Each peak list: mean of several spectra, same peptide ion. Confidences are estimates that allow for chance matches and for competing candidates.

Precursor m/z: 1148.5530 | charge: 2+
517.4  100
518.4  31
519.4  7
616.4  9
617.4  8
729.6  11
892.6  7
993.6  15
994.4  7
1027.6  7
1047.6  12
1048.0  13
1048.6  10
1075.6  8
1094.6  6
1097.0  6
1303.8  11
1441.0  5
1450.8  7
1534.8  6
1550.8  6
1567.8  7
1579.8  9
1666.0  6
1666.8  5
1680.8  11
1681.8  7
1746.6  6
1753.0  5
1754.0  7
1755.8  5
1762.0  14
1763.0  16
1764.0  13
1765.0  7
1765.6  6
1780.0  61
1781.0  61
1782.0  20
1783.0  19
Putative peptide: AMPMLSSQDNEVTYLVPWSK
Posterior probability: 0.99
Also possible: none close
Cleavages seen: 10 of 19
Peaks accounted for: 517.4 -> y4, 1781.0 -> b16 M+1, 1780.0 -> b16, 518.4 -> y4 M+1, 993.6 -> y8, 1762.0 -> b16-H2O, 1048.0 -> y18++, 729.6 -> y6, 1680.8 -> b15, 1303.8 -> b12, 616.4 -> y5, 1075.6 -> b10, 994.4 -> y8 M+1, 1754.0 -> y15 M+1, 1450.8 -> y12, 1567.8 -> b14, 1681.8 -> b15 M+1, 892.6 -> y7, 1666.0 -> y14, 1550.8 -> b14-NH3, 1753.0 -> y15, 1666.8 -> y14 M+1

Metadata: Organism: Danio rerio. Precursor fragmentation: CID. Fragment tolerance: 0.5 m/z.